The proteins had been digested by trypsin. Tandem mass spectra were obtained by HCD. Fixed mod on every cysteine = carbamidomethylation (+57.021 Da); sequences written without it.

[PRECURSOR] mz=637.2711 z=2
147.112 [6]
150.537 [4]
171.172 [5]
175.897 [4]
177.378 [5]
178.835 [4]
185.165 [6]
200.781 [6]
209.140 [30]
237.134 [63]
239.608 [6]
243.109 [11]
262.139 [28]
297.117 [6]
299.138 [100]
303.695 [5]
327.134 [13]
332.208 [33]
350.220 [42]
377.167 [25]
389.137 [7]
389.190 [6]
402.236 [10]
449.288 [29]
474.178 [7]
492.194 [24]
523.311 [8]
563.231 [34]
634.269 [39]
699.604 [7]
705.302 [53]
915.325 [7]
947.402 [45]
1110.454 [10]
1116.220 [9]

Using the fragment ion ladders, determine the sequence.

For precursor m/z 637.2711 and charge 2+: neutral mass 1272.528 Da.

y series, read from the C-terminus, starting from water plus a proton (19.018):
y1 147.112: +128.094 = K
y2 262.139: +115.027 = D
y3 377.167: +115.028 = D
y4 492.194: +115.027 = D
y5 563.231: +71.037 = A
y6 634.269: +71.038 = A
y7 705.302: +71.033 = A
y9 947.402: +242.100 = a gap that may be N + Q (this step gives no order)
y10 1110.454: +163.052 = Y
Whole peptide (MH+) minus the last y ion: 163.08 = Y

Result: YY<gap 242.100>AAADDDK, incomplete where a mass is shown.

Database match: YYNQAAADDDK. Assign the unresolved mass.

NQ weighs 242.102, for the gap of 242.100.
The peptide's calculated mass is 1272.526 Da.

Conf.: 99%
Peak annotations: 147.11 y1, 262.14 y2, 377.17 y3, 492.19 y4, 563.23 y5, 634.27 y6, 705.30 y7, 947.40 y9, 1110.45 y10, 327.13 b2, 474.18 y4-H2O, 299.14 a2, 243.11 NQ internal